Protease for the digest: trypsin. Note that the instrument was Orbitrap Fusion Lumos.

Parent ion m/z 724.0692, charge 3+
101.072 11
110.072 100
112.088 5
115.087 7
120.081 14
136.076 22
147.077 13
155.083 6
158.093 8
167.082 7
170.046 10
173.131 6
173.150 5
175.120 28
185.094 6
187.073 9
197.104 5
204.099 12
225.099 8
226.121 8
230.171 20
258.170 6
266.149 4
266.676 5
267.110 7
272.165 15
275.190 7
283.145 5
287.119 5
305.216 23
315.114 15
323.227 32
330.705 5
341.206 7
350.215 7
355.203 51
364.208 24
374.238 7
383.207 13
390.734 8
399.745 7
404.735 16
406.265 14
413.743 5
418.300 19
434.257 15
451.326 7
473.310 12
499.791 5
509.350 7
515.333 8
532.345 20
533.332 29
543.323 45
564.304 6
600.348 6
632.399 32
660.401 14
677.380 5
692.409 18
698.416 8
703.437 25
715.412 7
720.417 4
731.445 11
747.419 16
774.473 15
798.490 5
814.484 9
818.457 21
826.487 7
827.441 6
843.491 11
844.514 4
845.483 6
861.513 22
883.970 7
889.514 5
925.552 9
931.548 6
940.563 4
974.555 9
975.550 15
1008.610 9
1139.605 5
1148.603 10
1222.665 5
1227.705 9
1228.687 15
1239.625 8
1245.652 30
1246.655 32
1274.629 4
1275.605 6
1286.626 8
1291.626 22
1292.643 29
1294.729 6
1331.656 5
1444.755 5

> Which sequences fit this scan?
1. (+304.21)-THPSVVPGC(+57.02)IAFSLPQR, probability 0.99

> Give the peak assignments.
m/z 101.072: imm. Q
m/z 110.072: imm. H
m/z 112.088: imm. R-NH3
m/z 120.081: imm. F
m/z 158.093: y(1)-NH3
m/z 175.120: y(1)
m/z 272.165: b(2)(2+)
m/z 305.216: intact tag
m/z 315.114: internal-PGC(+57.02)
m/z 355.203: b(4)-H2O(2+)
m/z 364.208: b(4)(2+)
m/z 383.207: y(3)-NH3
m/z 404.735: b(5)-H2O(2+)
m/z 406.265: b(1)
m/z 413.743: b(5)(2+)
m/z 515.333: a(2)
m/z 543.323: b(2)
m/z 600.348: y(5)
m/z 747.419: y(6)
m/z 818.457: y(7)
m/z 826.487: b(5)
m/z 925.552: b(6)
m/z 931.548: y(8)
m/z 1148.603: y(10)
m/z 1245.652: y(11)
m/z 1246.655: y(11) iso1

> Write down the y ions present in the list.
y1, y5, y6, y7, y8, y10 and y11.

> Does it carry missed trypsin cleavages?
It has none.

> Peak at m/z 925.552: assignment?
mz=925.552; ion=b(6); description=the first 6 residues (THPSVV), charge 1+